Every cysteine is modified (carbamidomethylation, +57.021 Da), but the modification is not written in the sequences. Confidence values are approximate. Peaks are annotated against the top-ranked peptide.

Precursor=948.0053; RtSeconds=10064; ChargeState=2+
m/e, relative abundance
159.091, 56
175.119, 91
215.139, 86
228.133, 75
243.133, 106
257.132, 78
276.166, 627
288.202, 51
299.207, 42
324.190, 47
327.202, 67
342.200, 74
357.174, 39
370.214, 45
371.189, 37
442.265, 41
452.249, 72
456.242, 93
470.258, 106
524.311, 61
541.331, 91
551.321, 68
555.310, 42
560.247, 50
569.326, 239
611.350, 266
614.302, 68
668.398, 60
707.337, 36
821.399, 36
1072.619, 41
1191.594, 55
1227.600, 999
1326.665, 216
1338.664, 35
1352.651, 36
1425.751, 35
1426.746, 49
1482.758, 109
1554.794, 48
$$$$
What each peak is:
  175.119 y1
  215.139 a2
  228.133 VAG internal
  243.133 b2
  288.202 y2
  324.190 b3-18
  327.202 VAGV internal
  342.200 b3
  357.174 PATS internal
  442.265 a5
  452.249 b5-18
  470.258 b5
  541.331 a6
  551.321 b6-18
  569.326 b6
  611.350 y5
  614.302 y11^2+
  668.398 b7
  1227.600 y11
  1326.665 y12
  1482.758 y14
Likeliest peptide: EIVAGVVPATSMEPPELR (confidence 90%)
Mods: none
Calculated mass: 1893.9870 Da
Error: +4.8 ppm
Matched intensity: 66%
Backbone bonds with an ion: 9 of 17
From protein: Bromodomain-containing protein 8 (BRD8, Q9H0E9)
Order not shown by the fragments: E1-I2, P8-E13, P14-E16

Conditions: The sample was sourced from Homo sapiens. Sample details: strain: K562; treatment: none (nuclear proteome); extract: nuclear extract, FASP digest; method: label-free, UPS2 spike-in. The method of fragmentation was HCD.